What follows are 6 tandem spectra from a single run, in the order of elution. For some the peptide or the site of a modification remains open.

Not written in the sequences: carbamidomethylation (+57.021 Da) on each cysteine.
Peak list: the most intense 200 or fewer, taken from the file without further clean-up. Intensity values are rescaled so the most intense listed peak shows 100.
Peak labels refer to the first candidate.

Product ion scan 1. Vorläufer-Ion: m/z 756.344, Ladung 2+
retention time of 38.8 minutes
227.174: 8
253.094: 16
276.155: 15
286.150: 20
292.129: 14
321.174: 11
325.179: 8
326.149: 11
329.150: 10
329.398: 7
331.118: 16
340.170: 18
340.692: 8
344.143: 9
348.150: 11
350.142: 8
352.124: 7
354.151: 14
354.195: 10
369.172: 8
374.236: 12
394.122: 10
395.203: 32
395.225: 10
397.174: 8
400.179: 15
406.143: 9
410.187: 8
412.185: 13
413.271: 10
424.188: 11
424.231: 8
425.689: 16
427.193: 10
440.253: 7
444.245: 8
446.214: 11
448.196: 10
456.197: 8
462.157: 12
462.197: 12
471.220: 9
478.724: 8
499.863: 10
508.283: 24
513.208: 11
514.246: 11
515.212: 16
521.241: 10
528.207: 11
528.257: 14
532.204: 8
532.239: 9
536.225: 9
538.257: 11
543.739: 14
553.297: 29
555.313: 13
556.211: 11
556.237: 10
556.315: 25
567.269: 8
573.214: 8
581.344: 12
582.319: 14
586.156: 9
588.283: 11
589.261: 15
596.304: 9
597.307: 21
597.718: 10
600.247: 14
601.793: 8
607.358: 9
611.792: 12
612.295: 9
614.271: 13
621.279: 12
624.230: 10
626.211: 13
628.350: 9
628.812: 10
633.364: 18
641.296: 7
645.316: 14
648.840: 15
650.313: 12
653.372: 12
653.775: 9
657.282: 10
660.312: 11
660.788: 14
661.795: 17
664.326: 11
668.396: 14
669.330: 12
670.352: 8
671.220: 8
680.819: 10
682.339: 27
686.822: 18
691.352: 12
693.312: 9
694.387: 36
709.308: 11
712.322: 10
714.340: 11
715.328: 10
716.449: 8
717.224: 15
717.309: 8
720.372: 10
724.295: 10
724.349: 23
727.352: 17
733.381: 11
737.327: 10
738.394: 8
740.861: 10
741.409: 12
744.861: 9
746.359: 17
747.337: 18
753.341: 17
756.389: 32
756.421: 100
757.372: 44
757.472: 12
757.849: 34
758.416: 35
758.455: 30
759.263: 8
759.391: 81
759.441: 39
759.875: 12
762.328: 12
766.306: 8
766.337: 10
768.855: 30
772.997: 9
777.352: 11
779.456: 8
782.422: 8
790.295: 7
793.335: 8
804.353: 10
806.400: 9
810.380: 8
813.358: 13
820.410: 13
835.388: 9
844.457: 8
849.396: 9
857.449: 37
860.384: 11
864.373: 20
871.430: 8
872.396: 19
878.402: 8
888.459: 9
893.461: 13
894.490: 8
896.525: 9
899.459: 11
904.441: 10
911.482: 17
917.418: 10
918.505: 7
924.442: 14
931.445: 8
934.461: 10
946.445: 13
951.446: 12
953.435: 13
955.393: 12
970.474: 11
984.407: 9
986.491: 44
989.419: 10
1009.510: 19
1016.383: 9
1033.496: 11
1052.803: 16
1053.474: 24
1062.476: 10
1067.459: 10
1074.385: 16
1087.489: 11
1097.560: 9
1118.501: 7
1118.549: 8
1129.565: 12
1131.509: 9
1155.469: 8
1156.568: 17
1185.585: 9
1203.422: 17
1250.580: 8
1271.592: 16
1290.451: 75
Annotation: y3 = 395.203; y4 = 508.283; y5 = 607.358; y6 = 694.387; y7 = 857.449; y8 = 986.491; y9++ = 567.269; b3 = 292.129; b5-CH4SO = 462.197; prec-CH4SO++ = 724.349; prec-H2O++ = 747.337
Shortlist:
1. GYASM(ox)EYSVIGYR (90%)
Share of listed intensity explained: 9%; Protein match: Translation factor GUF1 homolog, chloroplastic (At5g08650, Q9FNM5); Organism: Arabidopsis thaliana; Neutral mass: 1510.673 Da; Residues the ladder does not order: G1-A3, G11-R13

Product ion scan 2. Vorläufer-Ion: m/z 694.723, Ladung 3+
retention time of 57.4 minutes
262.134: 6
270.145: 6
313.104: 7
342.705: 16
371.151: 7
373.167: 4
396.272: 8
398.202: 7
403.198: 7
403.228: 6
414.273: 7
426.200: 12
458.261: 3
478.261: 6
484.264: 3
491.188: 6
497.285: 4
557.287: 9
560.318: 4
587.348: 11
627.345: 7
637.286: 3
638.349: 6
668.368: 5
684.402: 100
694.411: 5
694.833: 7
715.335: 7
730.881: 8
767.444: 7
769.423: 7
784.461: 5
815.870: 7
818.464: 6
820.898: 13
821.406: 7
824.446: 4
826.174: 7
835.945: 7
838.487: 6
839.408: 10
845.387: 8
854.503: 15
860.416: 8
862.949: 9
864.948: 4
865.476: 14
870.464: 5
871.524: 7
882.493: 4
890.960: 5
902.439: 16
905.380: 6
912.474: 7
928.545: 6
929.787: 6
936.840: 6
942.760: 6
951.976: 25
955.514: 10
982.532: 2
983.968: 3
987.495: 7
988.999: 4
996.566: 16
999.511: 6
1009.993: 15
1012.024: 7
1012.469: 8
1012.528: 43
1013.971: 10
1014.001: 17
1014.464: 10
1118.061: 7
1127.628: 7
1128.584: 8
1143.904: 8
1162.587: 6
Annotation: y3 = 403.228; y5 = 587.348; y6 = 684.402; y6++ = 342.705; y8 = 854.503; b4 = 373.167; b6 = 557.287; b10 = 996.566; b11 = 1127.628; b5-H2O = 426.200; b7-NH3 = 668.368; b9-H2O = 865.476; internal-MTAV = 403.198
Shortlist:
1. GDVTALKPTIMTAVPAILDR (90%)
Share of listed intensity explained: 31%; Neutral mass: 2081.147 Da; Residues the ladder does not order: G1-T4, A5-L6, K7-I10, A13-V14, A16-I17, L18-R20

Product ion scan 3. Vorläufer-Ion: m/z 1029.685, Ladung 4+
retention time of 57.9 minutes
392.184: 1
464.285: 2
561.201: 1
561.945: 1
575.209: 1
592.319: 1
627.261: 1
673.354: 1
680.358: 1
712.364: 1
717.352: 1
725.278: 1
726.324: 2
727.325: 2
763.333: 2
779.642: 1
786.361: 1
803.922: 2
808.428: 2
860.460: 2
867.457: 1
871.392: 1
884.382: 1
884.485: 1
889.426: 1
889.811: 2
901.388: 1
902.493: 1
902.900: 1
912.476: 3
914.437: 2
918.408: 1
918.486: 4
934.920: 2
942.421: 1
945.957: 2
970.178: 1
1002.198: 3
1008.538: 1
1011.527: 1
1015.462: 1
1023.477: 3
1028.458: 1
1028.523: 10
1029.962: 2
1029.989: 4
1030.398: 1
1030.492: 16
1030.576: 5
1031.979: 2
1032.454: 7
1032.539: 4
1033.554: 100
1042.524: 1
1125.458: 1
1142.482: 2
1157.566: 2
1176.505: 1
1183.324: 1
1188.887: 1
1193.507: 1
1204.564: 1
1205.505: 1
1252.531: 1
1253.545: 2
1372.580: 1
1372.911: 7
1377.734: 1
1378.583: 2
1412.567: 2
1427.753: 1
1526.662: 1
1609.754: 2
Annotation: y4 = 464.285; y6 = 680.358; y10 = 1023.477; y12 = 1252.531; y13 = 1412.567; y14++ = 763.333; y16++ = 884.382; b5 = 561.201; b19++ = 1125.458; prec+++ = 1372.580
Shortlist:
1. DGCEVINNEDSEWKLDESEVQNLCNDGDNGSEGFIK (60%)
2. other (40%)
Neutral mass: 4114.711 Da

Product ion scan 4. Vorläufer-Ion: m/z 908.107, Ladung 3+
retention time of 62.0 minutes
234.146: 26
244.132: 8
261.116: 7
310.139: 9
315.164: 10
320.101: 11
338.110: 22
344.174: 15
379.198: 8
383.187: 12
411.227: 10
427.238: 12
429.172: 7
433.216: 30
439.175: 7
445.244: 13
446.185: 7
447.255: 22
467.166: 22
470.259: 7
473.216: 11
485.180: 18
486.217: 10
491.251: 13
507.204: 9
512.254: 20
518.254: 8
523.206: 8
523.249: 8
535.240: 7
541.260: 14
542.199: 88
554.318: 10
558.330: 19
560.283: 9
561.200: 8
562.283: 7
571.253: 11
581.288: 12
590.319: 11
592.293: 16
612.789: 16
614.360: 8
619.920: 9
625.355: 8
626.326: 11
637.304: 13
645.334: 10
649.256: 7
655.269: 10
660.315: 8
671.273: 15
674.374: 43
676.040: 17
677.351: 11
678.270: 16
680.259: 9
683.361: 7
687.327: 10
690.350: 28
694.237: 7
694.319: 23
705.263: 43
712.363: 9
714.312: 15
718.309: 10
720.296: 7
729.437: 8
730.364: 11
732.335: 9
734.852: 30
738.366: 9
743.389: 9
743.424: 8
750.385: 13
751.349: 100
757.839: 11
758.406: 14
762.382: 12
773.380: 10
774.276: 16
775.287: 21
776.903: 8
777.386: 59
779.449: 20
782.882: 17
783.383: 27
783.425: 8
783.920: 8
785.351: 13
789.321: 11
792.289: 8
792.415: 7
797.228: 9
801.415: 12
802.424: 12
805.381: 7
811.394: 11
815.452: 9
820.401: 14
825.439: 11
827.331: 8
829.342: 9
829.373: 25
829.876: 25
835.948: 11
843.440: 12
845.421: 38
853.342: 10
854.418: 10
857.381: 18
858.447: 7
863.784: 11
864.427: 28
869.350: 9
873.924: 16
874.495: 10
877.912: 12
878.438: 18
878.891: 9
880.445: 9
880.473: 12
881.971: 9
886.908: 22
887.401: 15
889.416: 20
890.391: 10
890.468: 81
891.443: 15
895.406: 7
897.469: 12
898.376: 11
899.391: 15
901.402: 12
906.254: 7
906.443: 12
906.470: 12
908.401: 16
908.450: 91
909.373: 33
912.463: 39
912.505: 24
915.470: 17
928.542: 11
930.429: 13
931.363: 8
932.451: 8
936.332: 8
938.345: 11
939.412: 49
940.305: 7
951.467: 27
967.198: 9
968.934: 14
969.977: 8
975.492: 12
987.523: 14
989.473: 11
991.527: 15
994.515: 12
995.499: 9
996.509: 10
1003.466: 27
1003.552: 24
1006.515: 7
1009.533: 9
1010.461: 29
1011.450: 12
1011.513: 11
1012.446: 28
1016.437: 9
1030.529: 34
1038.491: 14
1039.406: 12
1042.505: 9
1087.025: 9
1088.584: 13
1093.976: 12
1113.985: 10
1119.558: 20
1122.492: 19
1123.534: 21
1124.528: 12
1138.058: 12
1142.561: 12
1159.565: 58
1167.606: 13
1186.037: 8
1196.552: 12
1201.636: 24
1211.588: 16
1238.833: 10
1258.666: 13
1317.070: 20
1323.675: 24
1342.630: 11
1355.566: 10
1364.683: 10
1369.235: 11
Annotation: y2 = 234.146; y6 = 677.351; y8 = 939.412; y9 = 1010.461; y10 = 1123.534; b4 = 445.244; b5 = 558.330; b10 = 1030.529; b11 = 1159.565; y6-NH3 = 660.315; y14-H2O++ = 773.380; b4-H2O = 427.238; b11-NH3 = 1142.561; y10 13C = 1124.528
Shortlist:
1. IMSLIDSGNVEPTELLADM(ox)DSQISK (90%)
Share of listed intensity explained: 10%; Neutral mass: 2721.299 Da; Residues the ladder does not order: I1-L4, D6-V10, P12-L15, D18-M19, D20-I23, S24-K25

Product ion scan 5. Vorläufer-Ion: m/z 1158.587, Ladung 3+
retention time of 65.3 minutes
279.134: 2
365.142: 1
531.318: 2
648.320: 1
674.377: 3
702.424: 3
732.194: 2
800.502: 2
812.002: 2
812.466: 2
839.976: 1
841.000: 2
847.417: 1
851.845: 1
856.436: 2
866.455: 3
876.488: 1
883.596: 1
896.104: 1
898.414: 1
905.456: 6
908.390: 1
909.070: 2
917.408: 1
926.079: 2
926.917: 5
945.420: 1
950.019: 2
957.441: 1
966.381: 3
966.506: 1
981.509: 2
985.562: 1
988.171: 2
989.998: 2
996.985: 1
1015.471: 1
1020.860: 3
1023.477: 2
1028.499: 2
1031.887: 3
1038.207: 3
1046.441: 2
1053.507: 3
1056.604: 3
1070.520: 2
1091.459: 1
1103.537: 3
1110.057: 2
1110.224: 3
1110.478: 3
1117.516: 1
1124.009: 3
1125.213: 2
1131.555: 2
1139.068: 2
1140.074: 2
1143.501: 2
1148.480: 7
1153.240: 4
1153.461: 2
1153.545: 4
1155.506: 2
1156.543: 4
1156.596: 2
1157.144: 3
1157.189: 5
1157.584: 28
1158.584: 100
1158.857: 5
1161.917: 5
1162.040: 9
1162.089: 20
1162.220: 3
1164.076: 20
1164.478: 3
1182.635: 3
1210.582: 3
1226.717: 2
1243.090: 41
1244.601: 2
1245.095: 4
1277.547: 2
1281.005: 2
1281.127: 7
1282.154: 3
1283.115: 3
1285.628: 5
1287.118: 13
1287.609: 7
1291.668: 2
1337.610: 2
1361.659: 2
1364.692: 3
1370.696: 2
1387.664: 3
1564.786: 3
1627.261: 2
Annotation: y5 = 531.318; y8 = 800.502; y10 = 985.562; y11 = 1056.604; y13 = 1226.717; y18++ = 839.976; y25++ = 1182.635; b10 = 1110.478; b17++ = 898.414; b18++ = 926.917; b25++ = 1245.095; b20-NH3++ = 1023.477; prec+++ = 1158.584
Shortlist:
1. TPGHPENFETPGVETTTGPLGQGIANAVGLALAEK (60%)
2. other (40%)
Neutral mass: 3472.739 Da

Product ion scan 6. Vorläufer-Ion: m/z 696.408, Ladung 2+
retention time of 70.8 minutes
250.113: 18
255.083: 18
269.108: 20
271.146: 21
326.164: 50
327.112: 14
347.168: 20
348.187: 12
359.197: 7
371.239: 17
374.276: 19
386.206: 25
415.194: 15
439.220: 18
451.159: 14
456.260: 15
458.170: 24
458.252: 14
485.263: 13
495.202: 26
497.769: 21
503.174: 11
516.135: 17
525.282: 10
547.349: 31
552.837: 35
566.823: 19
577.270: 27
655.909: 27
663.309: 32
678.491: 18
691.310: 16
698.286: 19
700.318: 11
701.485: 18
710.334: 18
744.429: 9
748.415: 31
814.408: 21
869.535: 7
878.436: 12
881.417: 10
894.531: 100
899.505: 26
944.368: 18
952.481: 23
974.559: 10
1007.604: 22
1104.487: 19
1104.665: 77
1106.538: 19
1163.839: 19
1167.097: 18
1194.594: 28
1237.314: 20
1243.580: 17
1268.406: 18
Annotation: y5 = 547.349; y8 = 894.531; y9 = 1007.604; y10 = 1104.665; y10++ = 552.837
Shortlist:
1. SSIPISFLSSLLK (90%)
Share of listed intensity explained: 21%; Neutral mass: 1390.801 Da; Residues the ladder does not order: S1-I3, S6-L8, S9-K13

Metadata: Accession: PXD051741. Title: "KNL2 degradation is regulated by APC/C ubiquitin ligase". Species sampled: Arabidopsis thaliana. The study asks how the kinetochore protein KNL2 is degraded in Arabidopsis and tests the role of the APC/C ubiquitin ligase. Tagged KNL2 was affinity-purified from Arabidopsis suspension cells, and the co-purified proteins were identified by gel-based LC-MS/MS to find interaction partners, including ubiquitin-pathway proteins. The sample was digested using trypsin. Measurements were performed with maXis as the instrument.